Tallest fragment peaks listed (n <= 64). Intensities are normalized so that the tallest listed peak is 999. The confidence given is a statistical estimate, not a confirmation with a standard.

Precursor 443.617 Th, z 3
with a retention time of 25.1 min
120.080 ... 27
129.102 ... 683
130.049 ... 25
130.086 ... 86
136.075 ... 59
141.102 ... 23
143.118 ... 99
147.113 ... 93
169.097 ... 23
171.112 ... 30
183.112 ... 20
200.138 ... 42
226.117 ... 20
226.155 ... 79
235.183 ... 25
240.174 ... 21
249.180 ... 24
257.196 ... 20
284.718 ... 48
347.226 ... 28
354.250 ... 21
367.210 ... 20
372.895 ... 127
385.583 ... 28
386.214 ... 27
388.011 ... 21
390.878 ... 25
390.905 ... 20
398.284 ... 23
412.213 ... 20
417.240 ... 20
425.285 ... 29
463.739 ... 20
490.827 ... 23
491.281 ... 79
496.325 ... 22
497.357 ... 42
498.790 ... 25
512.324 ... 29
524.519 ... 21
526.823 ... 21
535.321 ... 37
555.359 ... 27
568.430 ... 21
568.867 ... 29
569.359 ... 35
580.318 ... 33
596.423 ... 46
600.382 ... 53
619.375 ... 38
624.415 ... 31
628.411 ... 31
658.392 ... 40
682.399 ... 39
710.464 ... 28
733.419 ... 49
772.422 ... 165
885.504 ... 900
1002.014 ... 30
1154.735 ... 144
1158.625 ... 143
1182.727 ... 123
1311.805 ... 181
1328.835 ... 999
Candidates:
1. RIKVVNKGSSLK	firm, 99%
Molecular formula: C58H109N19O16; Explained intensity: 48%; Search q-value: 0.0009; Protein: C2 calcium-dependent domain-containing protein 4C (C2CD4C, Q8TF44); Measured neutral mass: 1327.829 Da; Stretches of unproven order: R1-K3, G8-S9
Matched peaks: p (1328.84), y1-H2O (129.10), y11-H2O (1154.74), b11 (1182.73), y1 (147.11), y1-NH3 (130.09), y5 (491.28), y7 (733.42), b5 (596.42), b4 (497.36), y6 (619.38), b10++ (535.32), b6 (710.46), y3 (347.23), b4++ (249.18), b3 (398.28), b4-H2O++ (240.17), a5 (568.43), y7++ (367.21)

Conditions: Species: Homo sapiens. Sample details: strain: Jurkat; material: cells; health: T-cell acute lymphoblastic leukemia; treatment: lysis with sodium deoxycholate; dose: 0.25% (w/v); extract: HLA class I immunoprecipitation (W6/32); fraction: pooled odd fractions. Protease treatment was omitted before the peptides were measured. Data were collected on Orbitrap Fusion Lumos.